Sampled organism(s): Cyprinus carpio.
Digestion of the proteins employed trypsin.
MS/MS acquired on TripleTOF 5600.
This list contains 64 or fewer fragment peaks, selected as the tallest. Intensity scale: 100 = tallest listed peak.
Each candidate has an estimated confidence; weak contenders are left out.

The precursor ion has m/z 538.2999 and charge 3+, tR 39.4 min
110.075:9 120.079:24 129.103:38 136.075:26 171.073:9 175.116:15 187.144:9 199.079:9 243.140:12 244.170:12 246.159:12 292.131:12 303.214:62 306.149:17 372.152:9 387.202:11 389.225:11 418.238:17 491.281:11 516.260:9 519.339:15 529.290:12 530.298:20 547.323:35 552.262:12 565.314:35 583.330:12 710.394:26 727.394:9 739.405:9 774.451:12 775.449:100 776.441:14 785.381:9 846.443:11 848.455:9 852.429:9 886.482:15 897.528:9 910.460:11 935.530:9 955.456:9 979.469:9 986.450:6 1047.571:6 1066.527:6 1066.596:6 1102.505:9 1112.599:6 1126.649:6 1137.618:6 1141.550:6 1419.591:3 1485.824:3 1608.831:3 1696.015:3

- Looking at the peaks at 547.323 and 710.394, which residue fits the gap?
  Difference 163.071, in line with tyrosine (Y) (residue mass 163.063).

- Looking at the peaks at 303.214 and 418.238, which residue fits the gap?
  Between the peaks lies a gap of 115.024, matching aspartate (D), for which the residue mass is 115.027.

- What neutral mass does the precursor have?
  It is 1611.878 Da, since (m/z − 1.00728) × 3 gives that value.

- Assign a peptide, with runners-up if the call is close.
  KYAALYQPLFDKR
Confidence: 99%

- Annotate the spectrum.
  120.079 (immonium F) | 136.075 (immonium Y) | 175.116 (y1) | 292.131 (int YQ) | 303.214 (y2) | 418.238 (y3) | 530.298 (b5-NH3) | 547.323 (b5) | 565.314 (y4) | 710.394 (b6) | 775.449 (y6) | 886.482 (y7-NH3)

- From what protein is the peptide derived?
  Nucleosome assembly protein 1-like 1 (A0A8C2PN51), residues 105 to 117 (shared; other genes: 15).

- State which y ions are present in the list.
  y1, y2, y3, y4 and y6.

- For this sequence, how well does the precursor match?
  The deviation from the calculated m/z of 538.2997 is +0.3 ppm.